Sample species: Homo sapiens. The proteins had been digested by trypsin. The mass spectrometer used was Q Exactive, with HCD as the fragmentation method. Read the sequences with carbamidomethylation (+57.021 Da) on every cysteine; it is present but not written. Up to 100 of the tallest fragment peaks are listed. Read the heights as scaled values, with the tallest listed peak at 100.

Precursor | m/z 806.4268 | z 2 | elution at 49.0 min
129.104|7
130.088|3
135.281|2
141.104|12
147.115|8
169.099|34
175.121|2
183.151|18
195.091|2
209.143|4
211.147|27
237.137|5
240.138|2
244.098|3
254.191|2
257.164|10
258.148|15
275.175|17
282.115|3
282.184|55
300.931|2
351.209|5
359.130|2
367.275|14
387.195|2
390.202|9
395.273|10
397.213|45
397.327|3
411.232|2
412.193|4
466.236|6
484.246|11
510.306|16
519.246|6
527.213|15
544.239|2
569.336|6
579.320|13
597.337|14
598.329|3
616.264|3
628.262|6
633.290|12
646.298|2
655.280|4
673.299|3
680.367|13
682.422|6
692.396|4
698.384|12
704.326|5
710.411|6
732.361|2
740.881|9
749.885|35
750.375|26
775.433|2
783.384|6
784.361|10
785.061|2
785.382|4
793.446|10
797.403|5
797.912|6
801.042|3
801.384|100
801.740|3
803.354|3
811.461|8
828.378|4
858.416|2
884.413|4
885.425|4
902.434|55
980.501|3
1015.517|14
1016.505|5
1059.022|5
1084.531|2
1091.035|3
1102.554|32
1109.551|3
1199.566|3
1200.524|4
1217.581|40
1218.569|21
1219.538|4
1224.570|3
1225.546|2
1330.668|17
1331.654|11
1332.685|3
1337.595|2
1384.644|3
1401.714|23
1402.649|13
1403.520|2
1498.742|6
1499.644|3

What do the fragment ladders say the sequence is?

The precursor has m/z 806.4268 and charge 2+, which gives a neutral mass of 1610.839 Da.

Take water plus a proton (19.018) as the start and read the y series from the C-terminus:
y1 147.115: +128.097 = K
y2 275.175: +128.060 = Q
y3 390.202: +115.027 = D
y4 519.246: +129.044 = E
y5 633.290: +114.044 = N
y6 704.326: +71.036 = A
y7 801.384: +97.058 = P
y8 902.434: +101.050 = T
y9 1015.517: +113.083 = L/I
y10 1102.554: +87.037 = S
y11 1217.581: +115.027 = D
y12 1330.668: +113.087 = L/I
y13 1401.714: +71.046 = A
From the last y ion to the intact peptide (MH+): 210.13 = a gap (could be L/I + P, in either order)

Reading from the N-terminal end, the b series starts at a proton (1.007):
b2 211.147: +210.140 = a gap (could be L/I + P, in either order)
b3 282.184: +71.037 = A
b4 395.273: +113.089 = L/I
b5 510.306: +115.033 = D
b6 597.337: +87.031 = S
b7 710.411: +113.074 = L/I
b8 811.461: +101.050 = T

From these steps alone: <gap 210.140>ALDSLTPANEDQK. L is written for L/I.

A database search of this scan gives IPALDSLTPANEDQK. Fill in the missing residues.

IP accounts for the 210.140 gap (calc. 210.137).
The whole peptide comes to 1610.815 Da, against 1610.839 measured.

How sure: high, 99%
Interpreted peaks:
| m/z | ion |
|---|---|
| 129.104 | y1-H2O |
| 130.088 | y1-NH3 |
| 141.104 | internal-PA-CO |
| 147.115 | y1 |
| 169.099 | internal-PA |
| 183.151 | a2 |
| 211.147 | b2 |
| 244.098 | internal-NE |
| 254.191 | a3 |
| 257.164 | y2-H2O |
| 258.148 | y2-NH3 |
| 275.175 | y2 |
| 282.184 | b3 |
| 367.275 | a4 |
| 387.195 | internal-ALDS |
| 390.202 | y3 |
| 395.273 | b4 |
| 397.213 | internal-PALD |
| 484.246 | internal-PALDS |
| 510.306 | b5 |
| 519.246 | y4 |
| 527.213 | internal-PANED |
| 569.336 | a6 |
| 579.320 | b6-H2O |
| 597.337 | b6 |
| 616.264 | y5-NH3 |
| 633.290 | y5 |
| 655.280 | internal-PANEDQ |
| 682.422 | a7 |
| 692.396 | b7-H2O |
| 704.326 | y6 |
| 710.411 | b7 |
| 740.881 | y14-H2O²⁺ |
| 749.885 | y14²⁺ |
| 783.384 | y7-H2O |
| 784.361 | y7-NH3 |
| 793.446 | b8-H2O |
| 797.912 | p-NH3²⁺ |
| 801.384 | y7 |
| 811.461 | b8 |
| 884.413 | y8-H2O |
| 902.434 | y8 |
| 1015.517 | y9 |
| 1084.531 | y10-H2O |
| 1102.554 | y10 |
| 1199.566 | y11-H2O |
| 1217.581 | y11 |
| 1330.668 | y12 |
| 1401.714 | y13 |
| 1498.742 | y14 |